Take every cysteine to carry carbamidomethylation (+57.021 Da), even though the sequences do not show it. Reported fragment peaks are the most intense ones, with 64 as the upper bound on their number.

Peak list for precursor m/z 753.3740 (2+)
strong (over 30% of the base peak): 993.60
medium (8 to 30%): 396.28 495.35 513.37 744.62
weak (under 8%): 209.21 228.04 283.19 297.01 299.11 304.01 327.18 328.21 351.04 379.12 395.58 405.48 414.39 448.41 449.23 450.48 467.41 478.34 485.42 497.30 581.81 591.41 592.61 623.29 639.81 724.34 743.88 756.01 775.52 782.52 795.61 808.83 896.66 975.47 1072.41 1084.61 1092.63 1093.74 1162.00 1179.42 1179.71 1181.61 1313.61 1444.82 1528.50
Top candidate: GGLVSVPTATSMTER (very high, 99%)
Monoisotopic mass: 1504.7555 Da
Matched intensity: 77%
Bond coverage: 6 of 14
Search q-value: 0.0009
Stretches of unproven order: G1-L3, P7-A9, S11-R15
Peak annotations: a(4) 299.11 | b(5)-H2O 396.28 | b(5) 414.39 | b(6)-H2O 495.35 | y(9)²⁺ 497.30 | b(6) 513.37 | y(5) 623.29 | y(12)²⁺ 639.81 | y(6) 724.34 | prec-H2O²⁺ 744.62 | y(9) 993.60 | y(10) 1092.63 | y(10) 13C 1093.74 | y(11) 1179.71

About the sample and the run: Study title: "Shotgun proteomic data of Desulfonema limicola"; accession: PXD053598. Biological source: Desulfonema limicola str. Jadebusen. Conditions of this sample: strain: Jadebusen; material: cells; extract: whole-cell urea/thiourea lysate, tryptic in-solution digest (shotgun). The proteins had been digested by trypsin. Acquisition instrument: Bruker Daltonics amaZon series. Fragment m/z values are accurate only to about 0.5.